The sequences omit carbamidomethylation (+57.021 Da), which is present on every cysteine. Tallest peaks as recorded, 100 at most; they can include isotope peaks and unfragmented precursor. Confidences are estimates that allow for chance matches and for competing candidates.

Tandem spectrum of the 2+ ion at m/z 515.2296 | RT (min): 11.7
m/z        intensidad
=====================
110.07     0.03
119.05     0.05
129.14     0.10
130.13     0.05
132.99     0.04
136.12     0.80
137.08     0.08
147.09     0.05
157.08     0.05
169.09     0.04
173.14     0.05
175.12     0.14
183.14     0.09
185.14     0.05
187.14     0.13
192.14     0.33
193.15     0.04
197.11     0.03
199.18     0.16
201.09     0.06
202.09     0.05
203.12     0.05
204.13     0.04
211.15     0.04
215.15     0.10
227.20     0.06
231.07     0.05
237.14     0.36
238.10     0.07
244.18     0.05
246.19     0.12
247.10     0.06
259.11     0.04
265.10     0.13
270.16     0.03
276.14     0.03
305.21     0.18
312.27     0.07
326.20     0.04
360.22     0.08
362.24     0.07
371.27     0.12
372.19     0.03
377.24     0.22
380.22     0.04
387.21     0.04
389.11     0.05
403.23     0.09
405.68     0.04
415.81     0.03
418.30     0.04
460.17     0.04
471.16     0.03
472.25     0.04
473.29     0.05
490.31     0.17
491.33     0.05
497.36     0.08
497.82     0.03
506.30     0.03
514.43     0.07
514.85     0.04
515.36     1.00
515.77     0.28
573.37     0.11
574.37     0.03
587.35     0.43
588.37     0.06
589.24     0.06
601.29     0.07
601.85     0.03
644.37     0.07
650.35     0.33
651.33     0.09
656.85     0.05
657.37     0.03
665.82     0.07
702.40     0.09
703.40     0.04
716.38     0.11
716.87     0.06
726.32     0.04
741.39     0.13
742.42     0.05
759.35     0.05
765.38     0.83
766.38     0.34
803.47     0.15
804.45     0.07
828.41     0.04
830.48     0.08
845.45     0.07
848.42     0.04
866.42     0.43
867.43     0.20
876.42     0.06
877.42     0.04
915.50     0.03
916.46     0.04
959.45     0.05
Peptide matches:
1) YTDCIMAR: high, 99%
Chemical formula: C42H68N12O14S2 | Monoisotopic mass: 1028.4419 Da | Error: +2.6 ppm | Matched intensity: 33% | Protein match: Ornithine carbamoyltransferase (Nmar_0397, A9A594) | Protein positions: 99-106 | Measured neutral mass: 1028.445 Da | Order not shown by the fragments: none
Interpreted peaks: 765.38 [y6], 866.42 [y7], 237.14 [a2], 766.38 [y6 isotope], 650.35 [y5], 377.24 [y3], 867.43 [y7 isotope], 490.31 [y4], 175.12 [y1], 265.10 [b2], 246.19 [y2], 651.33 [y5 isotope], 360.22 [y3-17], 362.24 [b3-18], 473.29 [y4-17], 491.33 [y4 isotope], 848.42 [y7-18], 380.22 [b3]

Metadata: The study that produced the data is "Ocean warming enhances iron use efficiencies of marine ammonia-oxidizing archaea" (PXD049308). The sample was prepared from Nitrosopumilus maritimus SCM1. Conditions of this sample: strain: SCM1; material: whole cells; medium: trace metal clean medium with 1 mM ammonia. Proteins were cut into peptides with trypsin. The measurements were made on Orbitrap Fusion. MS2 resolution: low (0.5 m/z tolerance).